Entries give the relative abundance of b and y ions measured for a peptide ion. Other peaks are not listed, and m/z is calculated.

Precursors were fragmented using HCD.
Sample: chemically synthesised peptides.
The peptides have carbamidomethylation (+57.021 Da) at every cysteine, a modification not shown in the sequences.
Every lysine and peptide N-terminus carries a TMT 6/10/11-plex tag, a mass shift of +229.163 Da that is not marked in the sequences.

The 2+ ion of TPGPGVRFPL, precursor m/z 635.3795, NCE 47
229.155	90	y2
331.218	100	b1
376.223	10	y3
447.772	17	b7++
485.292	54	b3
532.324	9	y4
639.366	51	b5
688.414	8	y6
738.435	13	b6
785.467	15	y7
842.488	23	y8
939.541	53	y9

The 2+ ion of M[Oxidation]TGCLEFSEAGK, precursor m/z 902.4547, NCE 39
376.276	51	y1
377.206	28	b1
433.297	89	y2
434.242	2	y6++
478.253	6	b2
504.334	100	y3
535.275	4	b3
633.377	38	y4
695.305	8	b4
720.409	62	y5
808.389	4	b5
867.477	55	y6
937.432	6	b6
996.520	27	y7
1109.604	16	y8
1171.532	2	b8
1269.635	7	y9
1300.575	2	b9
1326.656	28	y10
1427.704	12	y11

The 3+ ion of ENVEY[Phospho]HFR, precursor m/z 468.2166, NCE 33
175.119	17	y1
230.127	23	y3++
322.187	42	y2
351.642	30	y4++
359.213	20	b1
416.163	7	y5++
459.246	31	y3
465.697	4	y6++
473.256	100	b2
522.719	3	y7++
541.231	4	b6++
572.324	44	b3
701.367	31	b4
702.276	49	y4
831.319	26	y5
944.396	8	b5

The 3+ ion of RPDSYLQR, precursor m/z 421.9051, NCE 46
175.119	77	y1
193.639	9	b1++
299.679	100	b3++
303.178	21	y2
343.195	17	b4++
386.271	7	b1
416.262	26	y3
424.727	5	b5++
483.324	3	b2
579.325	8	y4
598.351	7	b3
666.357	17	y5
685.383	4	b4
781.384	4	y6
848.446	2	b5
878.437	5	y7

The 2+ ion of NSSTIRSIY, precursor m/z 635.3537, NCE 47
182.081	10	y1
295.165	3	y2
344.213	28	b1
431.245	30	b2
444.759	11	b6++
488.275	6	b7++
518.277	56	b3
538.298	6	y4
619.325	100	b4
651.382	8	y5
732.409	20	b5
752.430	4	y6
839.462	6	y7
926.494	6	y8

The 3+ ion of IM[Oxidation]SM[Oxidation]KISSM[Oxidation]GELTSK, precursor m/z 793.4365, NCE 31
343.254	95	b1
376.276	64	y1
463.308	82	y2
490.290	14	b2
541.311	18	b5++
564.355	100	y3
597.853	68	b6++
641.369	41	b7++
677.440	95	y4
684.885	23	b8++
724.357	5	b4
758.403	68	b9++
786.914	9	b10++
806.482	27	y5
827.976	23	y11++
851.435	45	b11++
863.504	77	y6
901.494	18	y12++
907.977	27	b12++
945.010	18	y13++
958.501	23	b13++
1002.017	14	b14++
1010.539	27	y7
1018.528	32	y14++
1081.615	23	b5
1097.571	23	y8
1184.603	41	y9

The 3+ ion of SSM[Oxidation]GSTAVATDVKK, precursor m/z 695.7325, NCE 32
317.202	9	b1
367.270	3	y2++
376.276	20	y1
404.234	4	b2
416.805	100	y3++
474.318	8	y4++
524.842	13	y5++
551.270	3	b3
560.361	13	y6++
608.291	2	b4
609.895	6	y7++
645.413	9	y8++
733.534	6	y2
739.453	4	y10++
767.964	12	y11++
832.602	5	y3
841.482	3	y12++
855.461	10	b13++
867.408	10	b7
884.998	6	y13++
947.629	6	y4
1037.513	3	b9
1048.677	8	y5
1119.714	10	y6
1218.782	2	y7
1253.588	14	b11

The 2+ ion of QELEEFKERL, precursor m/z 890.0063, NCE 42
288.203	38	y2
358.229	97	b1
417.246	11	y3
487.271	100	b2
600.355	31	b3
646.874	4	y8++
729.398	45	b4
746.408	11	b8++
774.503	12	y4
824.459	9	b9++
858.441	37	b5
921.572	32	y5
1005.509	21	b6
1050.615	24	y6
1179.657	19	y7
1292.741	27	y8
1421.784	15	y9
1491.810	14	b8

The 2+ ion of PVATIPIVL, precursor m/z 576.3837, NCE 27
132.102	3	y1
231.170	38	y2
441.307	25	y4
497.328	4	b3
598.376	15	b4
711.460	100	b5
808.513	2	b6
921.597	71	b7
1020.665	3	b8